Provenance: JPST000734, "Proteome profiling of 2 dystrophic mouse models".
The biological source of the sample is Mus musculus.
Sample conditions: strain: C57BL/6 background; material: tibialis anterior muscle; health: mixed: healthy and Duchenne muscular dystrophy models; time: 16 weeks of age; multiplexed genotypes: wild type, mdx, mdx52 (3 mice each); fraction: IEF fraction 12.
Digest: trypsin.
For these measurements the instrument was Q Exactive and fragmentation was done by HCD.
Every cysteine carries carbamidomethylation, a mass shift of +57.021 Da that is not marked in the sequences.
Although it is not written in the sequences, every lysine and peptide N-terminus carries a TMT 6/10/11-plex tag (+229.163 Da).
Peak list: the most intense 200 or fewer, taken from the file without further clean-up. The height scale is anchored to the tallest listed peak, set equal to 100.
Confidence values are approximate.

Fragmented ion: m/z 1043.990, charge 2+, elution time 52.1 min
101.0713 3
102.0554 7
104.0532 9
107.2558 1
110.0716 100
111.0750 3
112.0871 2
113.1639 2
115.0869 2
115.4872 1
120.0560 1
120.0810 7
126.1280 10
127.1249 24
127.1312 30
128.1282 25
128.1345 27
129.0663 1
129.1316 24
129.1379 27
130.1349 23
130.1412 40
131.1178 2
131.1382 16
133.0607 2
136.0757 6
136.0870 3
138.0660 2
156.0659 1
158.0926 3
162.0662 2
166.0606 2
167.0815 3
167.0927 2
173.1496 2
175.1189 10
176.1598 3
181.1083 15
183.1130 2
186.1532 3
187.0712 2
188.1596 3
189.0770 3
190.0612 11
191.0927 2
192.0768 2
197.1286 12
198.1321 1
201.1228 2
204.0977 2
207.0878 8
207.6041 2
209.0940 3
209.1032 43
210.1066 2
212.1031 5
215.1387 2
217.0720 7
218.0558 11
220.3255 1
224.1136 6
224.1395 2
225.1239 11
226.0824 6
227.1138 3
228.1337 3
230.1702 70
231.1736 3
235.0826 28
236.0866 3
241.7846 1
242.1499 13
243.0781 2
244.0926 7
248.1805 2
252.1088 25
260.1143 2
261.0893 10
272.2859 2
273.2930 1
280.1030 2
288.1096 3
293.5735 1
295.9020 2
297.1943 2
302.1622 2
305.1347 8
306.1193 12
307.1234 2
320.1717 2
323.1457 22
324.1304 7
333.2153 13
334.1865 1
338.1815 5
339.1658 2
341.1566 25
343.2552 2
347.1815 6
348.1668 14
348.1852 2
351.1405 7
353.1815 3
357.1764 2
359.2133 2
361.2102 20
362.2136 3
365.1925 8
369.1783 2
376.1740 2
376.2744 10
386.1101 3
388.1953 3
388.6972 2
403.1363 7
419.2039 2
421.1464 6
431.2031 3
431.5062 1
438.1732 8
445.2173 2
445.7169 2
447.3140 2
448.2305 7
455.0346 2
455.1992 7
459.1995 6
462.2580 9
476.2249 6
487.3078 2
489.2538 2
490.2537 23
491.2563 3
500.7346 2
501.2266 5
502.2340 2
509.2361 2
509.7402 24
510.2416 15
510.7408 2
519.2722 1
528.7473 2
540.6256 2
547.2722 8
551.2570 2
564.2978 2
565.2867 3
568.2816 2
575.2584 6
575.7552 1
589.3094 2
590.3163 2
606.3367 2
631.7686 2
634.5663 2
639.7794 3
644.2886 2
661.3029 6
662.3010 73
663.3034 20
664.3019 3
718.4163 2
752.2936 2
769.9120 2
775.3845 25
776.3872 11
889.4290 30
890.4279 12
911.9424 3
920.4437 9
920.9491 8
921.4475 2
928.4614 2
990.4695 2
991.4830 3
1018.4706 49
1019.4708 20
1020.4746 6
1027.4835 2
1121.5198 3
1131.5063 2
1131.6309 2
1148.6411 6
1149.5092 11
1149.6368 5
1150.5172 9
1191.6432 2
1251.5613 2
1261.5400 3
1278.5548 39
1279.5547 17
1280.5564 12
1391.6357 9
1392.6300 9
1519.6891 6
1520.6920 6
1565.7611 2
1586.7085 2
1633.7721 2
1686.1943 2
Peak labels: 110.0716 = H immonium, 662.3010 = b_4, 230.1702 = intact tag, 1018.4706 = b_7, 209.1032 = internal HA, 130.1412 = reporter, 1278.5548 = b_9, 889.4290 = b_6, 127.1312 = reporter, 129.1379 = reporter, 128.1345 = reporter, 128.1282 = reporter, 252.1088 = internal NH, 775.3845 = b_5, 341.1566 = y_3, 129.1316 = reporter, 127.1249 = reporter, 130.1349 = reporter, 490.2537 = b_2, 323.1457 = y_3-H2O, 1019.4708 = b_7 iso1, 361.2102 = b_1, 663.3034 = b_4 iso1, 1279.5547 = b_9 iso1, 131.1382 = reporter, 181.1083 = internal HA-CO, 242.1499 = internal IQ, 333.2153 = a_1, 890.4279 = b_6 iso1, 1280.5564 = b_9 iso2, 776.3872 = b_5 iso1, 1149.5092 = b_8, 261.0893 = internal EM, 126.1280 = reporter, 1150.5172 = b_8 iso1, 462.2580 = a_2, 1392.6300 = b_10 iso1, 1391.6357 = b_10, 104.0532 = M immonium, 438.1732 = y_4-NH3, 365.1925 = internal LNH, 547.2722 = b_3, 244.0926 = internal NE, 102.0554 = E immonium, 455.1992 = y_4, 324.1304 = y_3-NH3, 1020.4746 = b_7 iso2, 1519.6891 = b_11, 1520.6920 = b_11 iso1, 226.0824 = internal NE-H2O, 224.1136 = internal NH-CO, 664.3019 = b_4 iso2, 231.1736 = intact tag iso1, 491.2563 = b_2 iso1, 101.0713 = Q immonium, 228.1337 = internal LN, 1121.5198 = a_8, 362.2136 = b_1 iso1, 111.0750 = H immonium iso1, 990.4695 = a_7, 568.2816 = y_5, 204.0977 = y_2, 1131.5063 = b_8-H2O, 187.0712 = y_2-NH3, 357.1764 = internal LNE, 551.2570 = y_5-NH3, 210.1066 = internal HA iso1, 339.1658 = internal LNE-H2O, 502.2340 = internal MEIQ, 644.2886 = b_4-H2O, 133.0607 = y_1, 243.0781 = internal EM-H2O
Best candidate: MEGDLNEMEIQLNHAN
P(correct): 99%
Monoisotopic mass: 2085.9662 Da | Explained intensity: 69% | Bond coverage: 15 of 15 | Peptide ends: one end was not made by the enzyme